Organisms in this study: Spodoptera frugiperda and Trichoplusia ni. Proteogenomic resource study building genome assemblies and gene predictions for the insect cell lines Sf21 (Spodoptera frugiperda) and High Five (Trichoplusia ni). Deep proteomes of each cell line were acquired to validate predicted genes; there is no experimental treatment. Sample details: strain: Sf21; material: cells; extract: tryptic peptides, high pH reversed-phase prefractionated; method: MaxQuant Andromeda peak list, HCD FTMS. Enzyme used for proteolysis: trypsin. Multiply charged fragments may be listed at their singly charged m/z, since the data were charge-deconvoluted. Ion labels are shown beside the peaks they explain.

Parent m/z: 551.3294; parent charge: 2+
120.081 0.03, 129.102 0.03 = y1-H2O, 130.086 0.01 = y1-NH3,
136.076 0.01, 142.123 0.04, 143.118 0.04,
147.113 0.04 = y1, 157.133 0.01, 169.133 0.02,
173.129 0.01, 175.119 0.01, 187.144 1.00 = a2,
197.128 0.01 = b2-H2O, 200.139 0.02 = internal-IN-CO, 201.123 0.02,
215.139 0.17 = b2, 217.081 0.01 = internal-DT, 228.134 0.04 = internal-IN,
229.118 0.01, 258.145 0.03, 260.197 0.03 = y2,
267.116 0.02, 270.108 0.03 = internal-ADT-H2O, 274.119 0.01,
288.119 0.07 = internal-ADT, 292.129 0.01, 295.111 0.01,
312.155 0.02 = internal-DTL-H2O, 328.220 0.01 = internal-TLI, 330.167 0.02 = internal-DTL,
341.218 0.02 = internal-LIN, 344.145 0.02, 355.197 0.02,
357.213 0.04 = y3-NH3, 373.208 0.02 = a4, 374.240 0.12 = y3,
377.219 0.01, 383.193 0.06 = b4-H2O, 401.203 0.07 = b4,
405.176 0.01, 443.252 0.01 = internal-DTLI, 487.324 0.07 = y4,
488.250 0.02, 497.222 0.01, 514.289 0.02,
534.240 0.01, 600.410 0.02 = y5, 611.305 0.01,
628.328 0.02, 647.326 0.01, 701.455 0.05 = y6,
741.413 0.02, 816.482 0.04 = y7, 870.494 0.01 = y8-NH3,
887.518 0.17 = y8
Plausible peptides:
  TIADTLINLK	99%
Modified residues: none
Calculated monoisotopic mass: 1100.6441 Da
Backbone bonds with an ion: 8 of 9